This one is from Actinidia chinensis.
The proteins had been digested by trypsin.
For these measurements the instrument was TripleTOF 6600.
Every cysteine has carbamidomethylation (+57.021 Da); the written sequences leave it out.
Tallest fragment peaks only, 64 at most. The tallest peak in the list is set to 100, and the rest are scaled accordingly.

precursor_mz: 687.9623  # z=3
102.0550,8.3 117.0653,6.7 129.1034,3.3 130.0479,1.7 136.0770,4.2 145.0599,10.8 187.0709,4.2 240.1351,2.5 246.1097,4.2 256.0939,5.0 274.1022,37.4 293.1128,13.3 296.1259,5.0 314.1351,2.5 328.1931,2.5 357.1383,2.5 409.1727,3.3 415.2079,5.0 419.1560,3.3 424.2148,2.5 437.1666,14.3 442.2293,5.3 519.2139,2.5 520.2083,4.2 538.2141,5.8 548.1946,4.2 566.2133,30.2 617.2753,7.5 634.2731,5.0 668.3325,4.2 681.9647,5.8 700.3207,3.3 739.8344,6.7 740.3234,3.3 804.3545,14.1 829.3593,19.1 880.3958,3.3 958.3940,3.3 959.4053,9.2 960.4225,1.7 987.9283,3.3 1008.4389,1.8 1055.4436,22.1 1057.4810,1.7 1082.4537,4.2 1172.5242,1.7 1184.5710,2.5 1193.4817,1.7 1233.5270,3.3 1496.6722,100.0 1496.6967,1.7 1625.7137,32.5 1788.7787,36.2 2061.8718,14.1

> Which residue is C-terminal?
Lysine, i.e. K.

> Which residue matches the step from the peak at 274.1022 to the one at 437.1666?
A gap of 163.0644 fits tyrosine (Y), residue mass 163.0633.

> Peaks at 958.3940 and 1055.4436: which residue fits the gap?
The spacing comes out at 97.0496. That corresponds to proline (P), residue mass 97.0528.

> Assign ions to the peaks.
415.2079 → y3 +HMK
617.2753 → y5 +SD
829.3593 → y7 +PD
958.3940 → y8 +E
1055.4436 → y9 +P
700.3207 → y12^2 +SEK
1496.6722 → y13 +P
1625.7137 → y14 +E
1788.7787 → y15 +Y
959.4053 → y16^2 +E
987.9283 → y17^2 +G
145.0599 → b2 +SG
274.1022 → b3 +E
437.1666 → b4 +Y
566.2133 → b5 +E
1233.5270 → b11
129.1034 → y1-H2O
519.2139 → y9-H2O^2
739.8344 → y13-H2O^2
740.3234 → y13-NH3^2
804.3545 → y14-H2O^2
256.0939 → b3-H2O
419.1560 → b4-H2O
548.1946 → b5-H2O
117.0653 → a2
246.1097 → a3
409.1727 → a4
538.2141 → a5
681.9647 → precursor-H2O^3
2061.8718 → precursor
187.0709 → int. GE
293.1128 → int. EY
296.1259 → int. EPS-H2O
314.1351 → int. EPS
442.2293 → int. PSEK
102.0550 → E immonium
136.0770 → Y immonium

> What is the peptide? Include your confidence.
SGEYEPSEKPEPDSDHMK
Probability correct: 99%

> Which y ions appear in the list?
y3, y5, y7, y8, y9, y12, y13, y14, y15, y16 and y17.